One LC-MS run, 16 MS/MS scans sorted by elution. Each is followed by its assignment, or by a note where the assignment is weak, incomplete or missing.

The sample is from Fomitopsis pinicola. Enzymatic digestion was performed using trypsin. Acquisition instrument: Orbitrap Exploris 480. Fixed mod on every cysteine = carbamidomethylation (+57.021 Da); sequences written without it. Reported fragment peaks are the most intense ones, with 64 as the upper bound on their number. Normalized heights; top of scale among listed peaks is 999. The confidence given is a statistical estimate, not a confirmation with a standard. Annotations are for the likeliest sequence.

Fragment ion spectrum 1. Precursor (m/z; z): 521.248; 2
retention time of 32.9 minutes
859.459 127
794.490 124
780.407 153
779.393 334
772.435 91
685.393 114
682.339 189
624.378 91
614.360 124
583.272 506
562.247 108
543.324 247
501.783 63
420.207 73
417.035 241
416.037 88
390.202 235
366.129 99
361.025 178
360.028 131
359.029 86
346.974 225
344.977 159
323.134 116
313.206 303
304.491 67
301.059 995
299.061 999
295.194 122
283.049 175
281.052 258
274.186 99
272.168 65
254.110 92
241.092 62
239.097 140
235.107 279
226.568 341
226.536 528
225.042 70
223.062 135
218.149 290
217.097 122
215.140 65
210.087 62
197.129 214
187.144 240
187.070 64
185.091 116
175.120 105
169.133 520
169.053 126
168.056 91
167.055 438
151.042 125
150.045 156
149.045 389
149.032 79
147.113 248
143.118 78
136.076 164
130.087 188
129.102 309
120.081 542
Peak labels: 147.113 y(1), 218.149 y(2), 420.207 y(4), 583.272 y(5), 682.339 y(6), 779.393 y(7), 390.202 y(7)++, 129.102 y(1)-H2O, 130.087 y(1)-NH3, 235.107 a(2), 366.129 int YSD, 562.247 int PVYSD, 120.081 imm(F), 136.076 imm(Y)
Suggested sequence: FDPVYSDAK (prob. 0.99)
Molecular formula: C48H68N10O16; Share of listed intensity explained: 27%; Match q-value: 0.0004; Residues the ladder does not order: F1-D2, S6-D7

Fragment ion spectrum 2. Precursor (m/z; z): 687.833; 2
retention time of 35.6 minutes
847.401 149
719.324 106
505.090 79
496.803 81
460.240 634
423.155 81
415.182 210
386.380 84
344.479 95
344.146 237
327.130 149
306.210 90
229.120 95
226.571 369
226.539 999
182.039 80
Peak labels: 460.240 y(4), 847.401 y(7), 229.120 b(2), 344.146 b(3), 415.182 b(4)
Suggested sequence: IDDAIQCVPESK (prob. 0.90)
Molecular formula: C57H95N15O22S; Share of listed intensity explained: 37%; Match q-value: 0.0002; Residues the ladder does not order: I1-D2, Q6-V8, P9-K12

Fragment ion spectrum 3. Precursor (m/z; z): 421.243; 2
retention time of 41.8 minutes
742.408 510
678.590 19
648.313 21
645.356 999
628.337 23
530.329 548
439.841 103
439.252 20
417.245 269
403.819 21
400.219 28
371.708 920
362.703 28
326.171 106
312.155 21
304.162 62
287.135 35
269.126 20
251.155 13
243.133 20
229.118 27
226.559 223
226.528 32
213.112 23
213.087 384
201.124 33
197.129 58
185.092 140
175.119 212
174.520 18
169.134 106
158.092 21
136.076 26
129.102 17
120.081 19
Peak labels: 175.119 y(1), 304.162 y(2), 417.245 y(3), 530.329 y(4), 645.356 y(5), 742.408 y(6), 371.708 y(6)++, 197.129 b(2), 312.155 b(3), 158.092 y(1)-NH3, 287.135 y(2)-NH3, 400.219 y(3)-NH3, 362.703 y(6)-H2O++, 169.134 a(2), 185.092 int PD-CO, 201.124 int DI-CO, 213.087 int PD, 229.118 int DI, 243.133 int LE, 326.171 int PDI, 439.252 int PDIL
Suggested sequence: VPDILER (prob. 0.99)
Molecular formula: C37H64N10O12; Share of listed intensity explained: 89%; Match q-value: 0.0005; Residues the ladder does not order: none

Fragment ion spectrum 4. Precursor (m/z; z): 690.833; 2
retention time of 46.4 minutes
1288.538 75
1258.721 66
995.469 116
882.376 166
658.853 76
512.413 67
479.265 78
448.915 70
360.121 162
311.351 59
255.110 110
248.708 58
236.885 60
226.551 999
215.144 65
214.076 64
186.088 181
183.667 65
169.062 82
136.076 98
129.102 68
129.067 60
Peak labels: 479.265 y(4), 882.376 y(7), 995.469 y(8), 186.088 b(2), 129.102 y(1)-H2O, 169.062 b(2)-NH3, 255.110 b(3)-H2O
Suggested sequence: GQSLLCENFQGK (prob. 0.90)
Molecular formula: C58H93N17O20S; Share of listed intensity explained: 28%; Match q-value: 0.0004; Residues the ladder does not order: G1-Q2, S3-L4, C6-N8, F9-K12

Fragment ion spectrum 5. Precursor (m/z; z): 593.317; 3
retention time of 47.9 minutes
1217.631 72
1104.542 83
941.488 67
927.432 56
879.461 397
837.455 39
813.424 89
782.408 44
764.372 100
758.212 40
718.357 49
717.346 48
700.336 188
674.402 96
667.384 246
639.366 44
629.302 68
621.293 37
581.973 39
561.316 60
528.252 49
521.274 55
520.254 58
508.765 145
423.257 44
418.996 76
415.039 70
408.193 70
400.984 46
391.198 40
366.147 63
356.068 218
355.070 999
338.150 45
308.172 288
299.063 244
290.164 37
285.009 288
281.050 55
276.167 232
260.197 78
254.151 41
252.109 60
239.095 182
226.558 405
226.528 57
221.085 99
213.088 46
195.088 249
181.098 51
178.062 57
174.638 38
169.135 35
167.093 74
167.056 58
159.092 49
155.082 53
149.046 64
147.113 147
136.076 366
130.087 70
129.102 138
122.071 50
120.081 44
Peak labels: 276.167 y(2), 391.198 y(3), 528.252 y(4), 629.302 y(5), 700.336 y(6), 813.424 y(7), 941.488 y(8), 1104.542 y(9), 1217.631 y(10), 195.088 b(2), 252.109 b(3), 561.316 b(6), 674.402 b(7), 837.455 b(8), 167.093 a(2), 254.151 int GPV, 136.076 imm(Y)
Suggested sequence: GHGPVLLYQIATHDTR (prob. 0.99)
Molecular formula: C79H124N24O23; Share of listed intensity explained: 25%; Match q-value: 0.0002; Residues the ladder does not order: G1-H2, P4-L6, T15-R16

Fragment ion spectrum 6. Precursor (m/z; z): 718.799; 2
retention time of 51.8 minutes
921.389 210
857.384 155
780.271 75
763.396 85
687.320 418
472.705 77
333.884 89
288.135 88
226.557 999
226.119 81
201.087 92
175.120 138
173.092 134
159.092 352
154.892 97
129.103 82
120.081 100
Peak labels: 175.120 y(1), 687.320 y(5), 921.389 y(7), 201.087 b(2), 173.092 a(2), 159.092 imm(W)
Suggested sequence: AEWESM(ox)PWNDR (prob. 0.90)
Molecular formula: C62H85N17O21S; Share of listed intensity explained: 41%; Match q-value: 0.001; Residues the ladder does not order: A1-E2, W3-E4, S5-M6, P7-D10

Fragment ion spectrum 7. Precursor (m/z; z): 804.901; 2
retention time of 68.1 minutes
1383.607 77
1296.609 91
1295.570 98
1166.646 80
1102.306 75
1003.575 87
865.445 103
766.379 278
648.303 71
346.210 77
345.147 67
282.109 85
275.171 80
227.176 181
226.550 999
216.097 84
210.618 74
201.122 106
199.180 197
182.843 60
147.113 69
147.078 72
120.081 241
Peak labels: 147.113 y(1), 275.171 y(2), 346.210 y(3), 766.379 y(7), 865.445 y(8), 648.303 y(12)++, 227.176 b(2), 199.180 a(2), 201.122 int LS, 120.081 imm(F)
Suggested sequence: LLSPDSMVGFSEAQK (prob. 0.99)
Molecular formula: C70H113N17O24S; Share of listed intensity explained: 42%; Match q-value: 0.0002; Residues the ladder does not order: P4-M7, G9-E12

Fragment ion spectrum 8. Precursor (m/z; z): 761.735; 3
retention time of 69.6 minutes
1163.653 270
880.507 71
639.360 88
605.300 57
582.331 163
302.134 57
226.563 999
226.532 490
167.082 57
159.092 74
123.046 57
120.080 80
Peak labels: 582.331 y(5), 639.360 y(6), 880.507 y(8), 1163.653 y(11), 120.080 imm(F), 159.092 imm(W)
Suggested sequence: WGAGVGTFSGSIPSVQIGAHQVK (prob. 0.60)

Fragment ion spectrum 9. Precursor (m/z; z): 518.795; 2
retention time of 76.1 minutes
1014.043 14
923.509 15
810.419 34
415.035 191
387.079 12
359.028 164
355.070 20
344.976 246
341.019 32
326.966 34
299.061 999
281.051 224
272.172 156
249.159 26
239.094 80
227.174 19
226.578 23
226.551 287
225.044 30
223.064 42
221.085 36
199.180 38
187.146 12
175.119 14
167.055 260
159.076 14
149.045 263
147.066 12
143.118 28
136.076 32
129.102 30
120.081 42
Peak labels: 175.119 y(1), 272.172 y(2), 810.419 y(6), 923.509 y(7), 227.174 b(2), 199.180 a(2), 120.081 imm(F), 136.076 imm(Y)
Suggested sequence: ILYLFDPR (prob. 0.90)
Molecular formula: C51H77N11O12; Share of listed intensity explained: 10%; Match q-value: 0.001; Residues the ladder does not order: Y3-D6

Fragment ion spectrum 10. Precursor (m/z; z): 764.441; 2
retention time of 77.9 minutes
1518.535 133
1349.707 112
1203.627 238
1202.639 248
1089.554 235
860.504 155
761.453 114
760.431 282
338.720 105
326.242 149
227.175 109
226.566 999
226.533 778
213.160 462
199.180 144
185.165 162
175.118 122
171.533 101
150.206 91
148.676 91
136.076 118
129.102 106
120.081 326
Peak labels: 175.118 y(1), 760.431 y(8), 1089.554 y(11), 1202.639 y(12), 213.160 b(2), 326.242 b(3), 185.165 a(2)
Suggested sequence: VLILDDVATAGTAIR (prob. 0.90)
Molecular formula: C67H118N18O22; Share of listed intensity explained: 31%; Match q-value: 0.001; Residues the ladder does not order: V1-L2, D5-V7, A8-I14

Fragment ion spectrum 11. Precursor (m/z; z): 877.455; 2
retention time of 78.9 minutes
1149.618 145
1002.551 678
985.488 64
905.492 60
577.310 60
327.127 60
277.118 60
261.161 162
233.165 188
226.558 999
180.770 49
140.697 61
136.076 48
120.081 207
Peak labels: 905.492 y(8), 1002.551 y(9), 1149.618 y(10), 261.161 b(2), 233.165 a(2), 277.118 int FE, 120.081 imm(F)
Suggested sequence: LFENTFPNTLDTTIK (prob. 0.90)
Molecular formula: C80H124N18O26; Share of listed intensity explained: 53%; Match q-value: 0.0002; Residues the ladder does not order: L1-F2, E3-T5, N8-K15

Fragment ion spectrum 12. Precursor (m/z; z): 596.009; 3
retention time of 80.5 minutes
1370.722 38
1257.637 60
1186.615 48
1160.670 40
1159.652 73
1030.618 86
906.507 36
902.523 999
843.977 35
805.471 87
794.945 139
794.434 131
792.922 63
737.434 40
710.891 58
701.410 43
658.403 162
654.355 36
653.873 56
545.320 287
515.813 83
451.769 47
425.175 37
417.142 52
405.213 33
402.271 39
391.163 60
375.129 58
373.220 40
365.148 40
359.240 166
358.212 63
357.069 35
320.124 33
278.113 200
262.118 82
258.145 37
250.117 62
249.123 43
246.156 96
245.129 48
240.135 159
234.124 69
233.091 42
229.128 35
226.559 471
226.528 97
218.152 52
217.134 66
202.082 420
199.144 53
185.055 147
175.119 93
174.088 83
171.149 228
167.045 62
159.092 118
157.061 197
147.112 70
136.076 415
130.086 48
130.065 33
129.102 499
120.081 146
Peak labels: 147.112 y(1), 218.152 y(2), 402.271 y(4), 701.410 y(12)++, 794.434 y(14)++, 843.977 y(15)++, 199.144 b(2), 129.102 y(1)-H2O, 130.086 y(1)-NH3, 171.149 a(2), 136.076 imm(Y)
Suggested sequence: VVDAYLRPILEDALAK (prob. 0.90)
Molecular formula: C82H136N20O24; Share of listed intensity explained: 22%; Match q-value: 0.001; Residues the ladder does not order: D3-A4, Y5-D12, A13-L14

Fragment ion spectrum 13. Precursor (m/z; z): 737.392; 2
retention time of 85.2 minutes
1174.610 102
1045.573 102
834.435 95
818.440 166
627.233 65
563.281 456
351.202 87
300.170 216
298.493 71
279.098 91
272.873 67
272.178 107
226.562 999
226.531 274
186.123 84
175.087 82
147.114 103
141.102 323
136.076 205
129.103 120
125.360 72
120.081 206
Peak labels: 147.114 y(1), 351.202 y(3), 563.281 y(5), 818.440 y(8), 1045.573 y(11), 1174.610 y(12), 300.170 b(2), 129.103 y(1)-H2O, 272.178 a(2), 120.081 imm(F)
Suggested sequence: LWEGGLAAIPDGFK (prob. 0.90)
Molecular formula: C70H104N16O19; Share of listed intensity explained: 41%; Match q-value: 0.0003; Residues the ladder does not order: L1-W2, G4-L6, A7-I9, P10-D11, G12-F13

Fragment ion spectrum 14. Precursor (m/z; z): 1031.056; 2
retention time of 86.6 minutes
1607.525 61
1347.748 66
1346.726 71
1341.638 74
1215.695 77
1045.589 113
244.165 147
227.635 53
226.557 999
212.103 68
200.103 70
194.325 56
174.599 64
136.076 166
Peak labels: 244.165 y(2), 1045.589 y(11), 1215.695 y(13), 1346.726 y(14), 136.076 imm(Y)
Suggested sequence: YLNPNLMAVVTGSSTAVVPK (prob. 0.60)

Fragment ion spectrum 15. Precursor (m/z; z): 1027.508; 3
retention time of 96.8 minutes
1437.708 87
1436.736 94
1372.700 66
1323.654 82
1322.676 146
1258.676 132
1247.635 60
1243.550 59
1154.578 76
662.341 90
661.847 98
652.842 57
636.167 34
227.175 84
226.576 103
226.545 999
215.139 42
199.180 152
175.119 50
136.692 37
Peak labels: 175.119 y(1), 1154.578 y(9), 1322.676 y(11), 661.847 y(11)++, 1436.736 y(12), 227.175 b(2), 1258.676 y(11)-CH4SO, 652.842 y(11)-H2O++, 1243.550 b(12)-NH3, 199.180 a(2)
Suggested sequence: LIVDEATSDDNSVATLNPATM(ox)ETLQLFR (prob. 0.60)

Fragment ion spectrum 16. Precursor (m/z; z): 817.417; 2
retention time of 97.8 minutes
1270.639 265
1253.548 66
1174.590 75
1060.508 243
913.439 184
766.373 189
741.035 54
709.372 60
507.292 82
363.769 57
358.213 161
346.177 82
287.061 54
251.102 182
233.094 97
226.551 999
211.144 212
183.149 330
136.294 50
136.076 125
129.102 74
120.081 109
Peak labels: 507.292 y(4), 766.373 y(7), 913.439 y(8), 1060.508 y(9), 1270.639 y(11), 251.102 b(2), 129.102 y(1)-H2O, 233.094 b(2)-H2O, 346.177 b(3)-H2O, 183.149 int IP-CO, 211.144 int IP, 358.213 int PLF, 120.081 imm(F), 136.076 imm(Y)
Suggested sequence: YSIPLFFGSDFNVK (prob. 0.90)
Molecular formula: C80H112N16O21; Share of listed intensity explained: 62%; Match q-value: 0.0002; Residues the ladder does not order: Y1-S2, P4-L5, G8-D10, F11-K14